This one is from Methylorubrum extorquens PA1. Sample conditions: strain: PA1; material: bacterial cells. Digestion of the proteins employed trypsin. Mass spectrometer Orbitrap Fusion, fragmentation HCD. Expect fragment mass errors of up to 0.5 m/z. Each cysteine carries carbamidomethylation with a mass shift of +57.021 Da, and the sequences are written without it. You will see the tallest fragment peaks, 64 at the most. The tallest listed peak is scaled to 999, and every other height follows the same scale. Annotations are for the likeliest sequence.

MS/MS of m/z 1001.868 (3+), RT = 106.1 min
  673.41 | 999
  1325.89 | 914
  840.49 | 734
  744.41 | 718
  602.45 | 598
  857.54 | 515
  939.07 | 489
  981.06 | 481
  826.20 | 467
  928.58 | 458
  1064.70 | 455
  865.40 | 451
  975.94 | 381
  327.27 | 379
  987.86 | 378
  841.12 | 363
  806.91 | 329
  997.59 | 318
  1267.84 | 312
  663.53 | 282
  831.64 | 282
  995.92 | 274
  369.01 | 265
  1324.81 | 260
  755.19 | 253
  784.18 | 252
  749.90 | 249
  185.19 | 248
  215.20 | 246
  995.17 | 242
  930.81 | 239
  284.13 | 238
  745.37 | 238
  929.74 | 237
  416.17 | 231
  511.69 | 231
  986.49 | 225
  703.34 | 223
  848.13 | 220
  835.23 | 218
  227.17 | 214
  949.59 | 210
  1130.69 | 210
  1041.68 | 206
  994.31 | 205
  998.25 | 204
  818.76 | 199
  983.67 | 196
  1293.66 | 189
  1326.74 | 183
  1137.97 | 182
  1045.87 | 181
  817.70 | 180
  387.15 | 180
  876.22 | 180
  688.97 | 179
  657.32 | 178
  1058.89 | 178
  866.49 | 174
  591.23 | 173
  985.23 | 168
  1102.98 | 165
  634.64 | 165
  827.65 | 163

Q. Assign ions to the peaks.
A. 673.41 [y5], 1325.89 [b13], 744.41 [y6], 602.45 [y4], 857.54 [y7], 826.20 [b8], 928.58 [y8], 1267.84 [y11], 663.53 [b13^2], 995.92 [p-18^3], 1324.81 [y12], 784.18 [b16^2], 745.37 [y6 M+1], 929.74 [y8 M+1], 416.17 [y3], 949.59 [y27^3], 1130.69 [b23^2], 1041.68 [y9], 1326.74 [b13 M+1], 634.64 [y11^2]

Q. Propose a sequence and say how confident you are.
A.
#1 ASDDRPLALTLGDPSGIGPEIALAAWQLR, probability 99%